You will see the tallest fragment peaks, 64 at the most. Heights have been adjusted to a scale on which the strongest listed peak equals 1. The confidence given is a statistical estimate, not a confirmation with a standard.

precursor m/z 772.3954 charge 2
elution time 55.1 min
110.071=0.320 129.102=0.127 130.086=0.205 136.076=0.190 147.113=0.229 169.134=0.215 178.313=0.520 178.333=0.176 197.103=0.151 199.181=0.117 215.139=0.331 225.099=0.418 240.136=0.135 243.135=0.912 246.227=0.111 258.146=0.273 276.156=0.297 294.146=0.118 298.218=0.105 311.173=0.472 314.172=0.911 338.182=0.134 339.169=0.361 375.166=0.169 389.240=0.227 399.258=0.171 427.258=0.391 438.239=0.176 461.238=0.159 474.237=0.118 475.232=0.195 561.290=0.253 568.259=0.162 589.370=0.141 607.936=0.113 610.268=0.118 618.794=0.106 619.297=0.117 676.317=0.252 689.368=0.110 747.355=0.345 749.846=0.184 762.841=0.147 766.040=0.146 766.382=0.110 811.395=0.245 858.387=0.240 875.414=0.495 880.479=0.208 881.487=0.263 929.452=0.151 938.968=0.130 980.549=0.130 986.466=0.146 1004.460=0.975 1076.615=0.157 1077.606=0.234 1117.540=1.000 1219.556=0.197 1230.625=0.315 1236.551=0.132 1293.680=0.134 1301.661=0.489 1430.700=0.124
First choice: IEALLEQADEGVEK
ID confidence: 99%
Also possible: none in contention
Mods: none
Formula: C66H110N16O26
Precursor error: -1.0 ppm
Backbone bonds with an ion: 11 of 13
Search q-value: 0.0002
Ions assigned:
y10+	1117.540
y9+	1004.460
b2+	243.135
b3+	314.172
y8+	875.414
y12+	1301.661
b4+	427.258
y7+	747.355
a2+	215.139
y11+	1230.625
y2+	276.156
y2-H2O+	258.146
y5+	561.290
y6+	676.317
y8-NH3+	858.387
y1+	147.113
y1-NH3+	130.086
y1-H2O+	129.102
y13+	1430.700

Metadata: Species listed for the study: Yarrowia lipolytica and Rhodotorula toruloides. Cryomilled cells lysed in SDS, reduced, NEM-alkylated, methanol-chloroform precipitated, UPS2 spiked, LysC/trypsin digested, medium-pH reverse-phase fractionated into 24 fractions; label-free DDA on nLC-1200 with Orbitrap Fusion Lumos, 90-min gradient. Cleavage enzyme: trypsin. Fragmentation was carried out by HCD.